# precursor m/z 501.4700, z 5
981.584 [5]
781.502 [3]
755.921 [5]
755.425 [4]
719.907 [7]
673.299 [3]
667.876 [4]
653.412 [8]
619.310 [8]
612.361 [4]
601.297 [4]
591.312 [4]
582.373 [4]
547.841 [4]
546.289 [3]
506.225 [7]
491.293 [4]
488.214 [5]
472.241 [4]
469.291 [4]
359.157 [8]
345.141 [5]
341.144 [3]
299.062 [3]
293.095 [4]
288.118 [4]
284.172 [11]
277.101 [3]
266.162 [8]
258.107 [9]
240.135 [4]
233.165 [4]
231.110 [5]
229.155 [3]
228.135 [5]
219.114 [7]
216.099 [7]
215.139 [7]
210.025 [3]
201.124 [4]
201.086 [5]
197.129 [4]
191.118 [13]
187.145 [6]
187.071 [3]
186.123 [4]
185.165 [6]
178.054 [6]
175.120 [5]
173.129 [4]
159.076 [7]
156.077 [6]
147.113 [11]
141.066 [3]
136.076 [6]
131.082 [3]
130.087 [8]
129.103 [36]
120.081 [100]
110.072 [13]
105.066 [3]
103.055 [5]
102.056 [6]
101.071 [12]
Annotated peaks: Q immonium = 101.071, E immonium = 102.056, H immonium = 110.072, F immonium = 120.081, y1-H2O = 129.103, y1-NH3 = 130.087, internal-TG-CO = 131.082, internal-TG-H2O = 141.066, y1 = 147.113, internal-TG = 159.076, internal-GK = 186.123, internal-GE = 187.071, a2 = 187.145, internal-AF-CO = 191.118, b2-H2O = 197.129, internal-EA = 201.086, b2 = 215.139, internal-SQ = 216.099, internal-AF = 219.114, internal-QE = 258.107, y2-H2O = 266.162, y2 = 284.172, internal-TGE = 288.118, internal-SQE = 345.141, internal-TGEA = 359.157, y4 = 469.291, b5 = 472.241, y9^2 = 491.293, y10^2 = 547.841, y5 = 582.373, a6 = 591.312, b6-H2O = 601.297, y11^2 = 612.361, b6 = 619.310, y6 = 653.412, y12-NH3^2 = 667.876, y13^2 = 719.907, y14^2 = 755.425, y14^2 13C = 755.921, y7 = 781.502, y9 = 981.584
Top candidate: ITGEAFVQ[+0.9840]FASQELAEKALGKHK [highly likely]; or ITGEAFVQFASQELAEKALGKHK at M+1 [less likely]
A deamidated peptide is hard to tell from a heavier isotope of the unmodified one.
Chemical formula: C113H179N29O35 | Calculated mass: 2502.3118 Da | Intensity explained: 79% | Backbone bonds with an ion: 14 of 22 | Source protein: Heterogeneous nuclear ribonucleoprotein F (HNRNPF, P52597) | Position in protein: 151-173 | Protein's organism: Homo sapiens

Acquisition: The sample comes from Homo sapiens. Conditions of this sample: material: peripheral blood mononuclear cells; treatment: untreated control; extract: nuclear proteins; method: Q Exactive LC-MS/MS. The enzyme used for digestion was trypsin. Precursors were fragmented using HCD.